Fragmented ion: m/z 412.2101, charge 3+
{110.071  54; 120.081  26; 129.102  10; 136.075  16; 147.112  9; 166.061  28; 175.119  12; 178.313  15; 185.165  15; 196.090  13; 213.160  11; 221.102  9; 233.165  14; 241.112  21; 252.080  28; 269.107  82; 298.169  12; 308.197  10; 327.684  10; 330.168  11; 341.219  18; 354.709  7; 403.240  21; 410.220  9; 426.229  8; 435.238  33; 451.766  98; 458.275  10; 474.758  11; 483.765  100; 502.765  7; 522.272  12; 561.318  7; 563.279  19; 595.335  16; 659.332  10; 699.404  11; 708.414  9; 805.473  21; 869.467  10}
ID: MHPPLHSLM(+15.99)R
Conf.: 0.99
Monoisotopic mass: 1233.6111 Da | Mass error: -2.1 ppm | Bond coverage: 6 of 9 | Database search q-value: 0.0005 | Neutral mass: 1233.608 Da | Order not fixed by the main ion series: M1-H2, P4-L5, L8-M9
Ions assigned:
* 110.071 = imm H
* 175.119 = y1
* 241.112 = a2
* 269.107 = b2
* 298.169 = y5-CH4SO^2+
* 308.197 = internal PPL
* 330.168 = y5^2+
* 426.229 = y7-H2O^2+
* 435.238 = y3
* 451.766 = y8-CH4SO^2+
* 458.275 = y4-CH4SO
* 474.758 = y8-H2O^2+
* 483.765 = y8^2+
* 522.272 = y4
* 595.335 = y5-CH4SO
* 659.332 = y5
* 708.414 = y6-CH4SO
* 805.473 = y7-CH4SO
* 869.467 = y7

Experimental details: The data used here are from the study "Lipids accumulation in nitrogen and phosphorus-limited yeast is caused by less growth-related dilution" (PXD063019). Species in the dataset: Yarrowia lipolytica and Rhodotorula toruloides. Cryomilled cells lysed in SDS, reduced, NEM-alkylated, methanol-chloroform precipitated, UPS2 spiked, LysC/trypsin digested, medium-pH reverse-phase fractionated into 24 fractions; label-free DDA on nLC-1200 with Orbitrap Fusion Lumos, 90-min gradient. The sample: strain: IFO0880; material: cells; method: label-free data-dependent acquisition, Orbitrap Fusion Lumos. Protease used: trypsin. Spectra were acquired by HCD fragmentation.